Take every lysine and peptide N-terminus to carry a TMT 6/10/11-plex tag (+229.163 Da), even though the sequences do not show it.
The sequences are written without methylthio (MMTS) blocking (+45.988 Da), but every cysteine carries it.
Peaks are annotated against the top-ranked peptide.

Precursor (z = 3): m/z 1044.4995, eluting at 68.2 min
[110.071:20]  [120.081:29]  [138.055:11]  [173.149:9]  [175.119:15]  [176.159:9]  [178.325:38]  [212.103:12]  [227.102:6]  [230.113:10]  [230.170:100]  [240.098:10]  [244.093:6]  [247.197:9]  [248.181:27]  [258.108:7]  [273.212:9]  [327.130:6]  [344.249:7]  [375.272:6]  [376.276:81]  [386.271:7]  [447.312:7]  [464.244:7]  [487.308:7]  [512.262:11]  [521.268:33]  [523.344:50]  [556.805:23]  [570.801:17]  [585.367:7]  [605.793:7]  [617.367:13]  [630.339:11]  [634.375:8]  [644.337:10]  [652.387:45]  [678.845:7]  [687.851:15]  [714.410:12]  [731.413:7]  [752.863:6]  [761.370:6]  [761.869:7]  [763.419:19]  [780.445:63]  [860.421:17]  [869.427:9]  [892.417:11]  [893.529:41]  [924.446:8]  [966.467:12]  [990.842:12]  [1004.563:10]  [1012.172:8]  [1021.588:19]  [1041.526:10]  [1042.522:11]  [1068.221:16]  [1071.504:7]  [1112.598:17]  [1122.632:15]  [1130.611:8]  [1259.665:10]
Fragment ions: 376.28 -> y(1) +K, 523.34 -> y(2) +F, 652.39 -> y(3) +E, 780.45 -> y(4) +Q, 893.53 -> y(5) +I, 1021.59 -> y(6) +Q, 1122.63 -> y(7) +T, 386.27 -> b(1) +R, 585.37 -> b(4) +AGA, 714.41 -> b(5) +E, 634.38 -> y(3)-H2O, 763.42 -> y(4)-NH3, 1004.56 -> y(6)-NH3, 464.24 -> b(8)-H3PO4++, 1041.53 -> b(9)-H3PO4, 521.27 -> b(9)-H3PO4++, 570.80 -> b(10)-H3PO4++, 644.34 -> b(11)-H3PO4++, 687.85 -> b(12)-H3PO4++, 761.37 -> b(13)-H3PO4++, 892.42 -> b(15)-H3PO4++, 212.10 -> int QT-H2O, 230.11 -> int QT, 240.10 -> int QE-H2O, 244.09 -> int DQ, 258.11 -> int QE, 120.08 -> imm. F, 230.17 -> cleaved tag, 761.87 -> b(13)-H3PO4++ 13C, 1042.52 -> b(9)-H3PO4 13C
Proposed sequence: RAGAEGSS(ph)NVFSM(ox)FDQTQIQEFK
Conf.: weak
Other candidates: RAGAEGS(ph)SNVFSM(ox)FDQTQIQEFK, weak
Neutral mass: 3130.477 Da

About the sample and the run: The sample under study is from Mus musculus. Sample details: strain: C57BL/6J; material: quadriceps muscle; extract: TiO2 phosphopeptide enrichment (acetyl-lysine flow-through); sex: male; mixed groups: young, aged, aged + Corylin, pooled reference. The peptides come from proteins digested with trypsin. Instrument of acquisition: Orbitrap Fusion Lumos.